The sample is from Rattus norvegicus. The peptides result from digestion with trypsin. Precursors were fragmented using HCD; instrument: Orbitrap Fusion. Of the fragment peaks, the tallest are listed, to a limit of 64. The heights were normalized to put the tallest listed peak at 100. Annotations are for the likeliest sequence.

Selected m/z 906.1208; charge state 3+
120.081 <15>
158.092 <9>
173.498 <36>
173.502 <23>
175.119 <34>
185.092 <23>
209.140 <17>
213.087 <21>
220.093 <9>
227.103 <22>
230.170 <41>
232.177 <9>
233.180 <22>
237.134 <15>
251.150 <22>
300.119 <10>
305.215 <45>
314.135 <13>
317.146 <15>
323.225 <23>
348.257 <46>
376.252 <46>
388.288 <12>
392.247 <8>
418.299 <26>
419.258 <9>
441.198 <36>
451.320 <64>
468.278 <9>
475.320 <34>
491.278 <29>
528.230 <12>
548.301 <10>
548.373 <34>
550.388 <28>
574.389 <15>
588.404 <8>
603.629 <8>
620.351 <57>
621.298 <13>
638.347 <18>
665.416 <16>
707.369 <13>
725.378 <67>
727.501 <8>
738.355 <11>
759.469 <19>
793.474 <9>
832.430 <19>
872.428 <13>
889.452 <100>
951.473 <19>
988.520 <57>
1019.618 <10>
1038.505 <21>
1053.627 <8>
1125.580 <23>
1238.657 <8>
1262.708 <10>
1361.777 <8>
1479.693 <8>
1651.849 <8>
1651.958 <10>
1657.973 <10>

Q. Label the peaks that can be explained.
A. 175.119 (y1 +R), 620.351 (y5), 832.430 (y7 +PD), 889.452 (y8 +G), 988.520 (y9 +V), 1125.580 (y10 +H), 1238.657 (y11 +L), 376.252 (b1 +[TMTpro]-A), 491.278 (b2 +D), 638.347 (b3 +F), 725.378 (b4 +S), 951.473 (b6 +PE), 1038.505 (b7 +S), 158.092 (y1-17), 872.428 (y8-17), 707.369 (b4-18), 348.257 (a1), 185.092 (SP internal), 209.140 (HV-28 internal), 213.087 (PD internal), 227.103 (PE internal), 237.134 (HV internal), 251.150 (LH internal), 300.119 (SPD internal), 314.135 (SPE internal), 441.198 (PDLD internal), 120.081 (immonium F), 305.215 (cleaved tag)

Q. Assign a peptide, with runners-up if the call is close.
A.
* [TMTpro]-ADFSPESPDLDLHVGPDFQGLR (confidence 0.99)

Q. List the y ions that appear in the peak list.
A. y1, y5, y7, y8, y9, y10 and y11.